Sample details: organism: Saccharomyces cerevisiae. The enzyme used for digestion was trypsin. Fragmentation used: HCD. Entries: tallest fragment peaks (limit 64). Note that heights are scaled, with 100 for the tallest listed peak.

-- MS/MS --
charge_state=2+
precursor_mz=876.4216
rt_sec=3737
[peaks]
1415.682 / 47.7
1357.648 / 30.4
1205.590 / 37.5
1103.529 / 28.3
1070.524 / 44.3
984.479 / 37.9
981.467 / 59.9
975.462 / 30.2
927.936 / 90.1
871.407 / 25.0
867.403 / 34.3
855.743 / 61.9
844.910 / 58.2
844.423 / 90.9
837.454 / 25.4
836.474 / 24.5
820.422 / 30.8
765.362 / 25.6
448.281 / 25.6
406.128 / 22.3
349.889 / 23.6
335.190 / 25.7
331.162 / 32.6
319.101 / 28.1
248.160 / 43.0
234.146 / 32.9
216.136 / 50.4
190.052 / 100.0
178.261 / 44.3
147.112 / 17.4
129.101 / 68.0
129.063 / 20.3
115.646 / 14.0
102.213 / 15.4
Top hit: SKDSTYSM[Oxidation]SSTLSLTK
Confidence: 0.90
Theoretical neutral mass: 1750.8295 Da; Precursor mass error: -0.5 ppm; Intensity explained: 32%; Backbone bonds with an ion: 7 of 15; Precursor neutral mass: 1750.829 Da
Peaks accounted for: 844.423 -> precursor-CH4SO 2+, 129.101 -> y1-H2O, 216.136 -> b2, 1070.524 -> y10, 248.160 -> y2, 867.403 -> precursor-H2O 2+, 331.162 -> b3, 448.281 -> y4, 836.474 -> y8, 147.112 -> y1